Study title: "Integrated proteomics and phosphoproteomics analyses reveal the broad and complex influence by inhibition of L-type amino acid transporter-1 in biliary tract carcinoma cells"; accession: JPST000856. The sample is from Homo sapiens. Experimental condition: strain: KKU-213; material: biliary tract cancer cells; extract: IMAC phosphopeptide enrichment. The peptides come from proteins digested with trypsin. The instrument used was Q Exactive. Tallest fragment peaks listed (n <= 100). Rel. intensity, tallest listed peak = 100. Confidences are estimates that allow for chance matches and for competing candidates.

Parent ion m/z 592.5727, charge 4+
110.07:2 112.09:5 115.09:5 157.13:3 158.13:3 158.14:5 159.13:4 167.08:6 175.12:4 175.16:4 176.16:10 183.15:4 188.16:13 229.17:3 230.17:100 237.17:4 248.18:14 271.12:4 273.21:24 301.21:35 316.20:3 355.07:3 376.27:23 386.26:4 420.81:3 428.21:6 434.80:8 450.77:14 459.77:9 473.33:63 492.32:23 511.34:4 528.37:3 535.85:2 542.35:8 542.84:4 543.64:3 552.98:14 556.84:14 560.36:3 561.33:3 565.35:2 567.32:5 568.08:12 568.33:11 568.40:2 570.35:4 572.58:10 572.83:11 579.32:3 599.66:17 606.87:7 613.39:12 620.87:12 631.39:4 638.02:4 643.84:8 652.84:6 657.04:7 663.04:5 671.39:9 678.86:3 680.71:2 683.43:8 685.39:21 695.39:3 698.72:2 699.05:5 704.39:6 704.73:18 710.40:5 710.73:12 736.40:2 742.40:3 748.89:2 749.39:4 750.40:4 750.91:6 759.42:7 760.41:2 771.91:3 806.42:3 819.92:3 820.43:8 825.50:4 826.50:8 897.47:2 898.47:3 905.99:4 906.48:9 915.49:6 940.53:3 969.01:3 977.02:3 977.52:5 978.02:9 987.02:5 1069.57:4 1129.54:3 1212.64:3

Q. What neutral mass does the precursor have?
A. Take the m/z, subtract 1.00728, multiply what remains by 4, and you get 2366.262 Da.

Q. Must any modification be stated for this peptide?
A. Yes. The peptide carries the following: a TMT 6/10/11-plex tag on the N-terminus, a TMT 6/10/11-plex tag on K4, phosphorylation on S12 and a TMT 6/10/11-plex tag on K14.

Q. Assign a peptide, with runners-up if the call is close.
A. [+229.1629]-APLK[+229.1629]DEQEMRAS[+79.9663]PK[+229.1629], very strong

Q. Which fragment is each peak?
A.
mz,ion
112.09,immonium R-NH3
230.17,whole tag
237.17,y2++
273.21,a1
301.21,b1
376.27,y1
434.80,b4++
450.77,y6-H3PO4++
473.33,y2
492.32,b5++
511.34,b3
542.35,y3-H3PO4
552.98,b10+++
556.84,b6++
568.08,prec-H3PO4++++
568.33,prec-H3PO4++++ 13C
568.40,int PLK[+229.1629]
579.32,y8-H3PO4++
613.39,y4-H3PO4
620.87,b7++
643.84,y9-H3PO4++
683.43,int PLK[+229.1629]D
685.39,b8++
742.40,b9-NH3++
750.91,b9++
940.53,int PLK[+229.1629]DEQ

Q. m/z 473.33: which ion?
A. The m/z 473.33 peak is y2, meaning the last 2 residues (PK), charge 1+.

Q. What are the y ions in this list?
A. y1 and y2.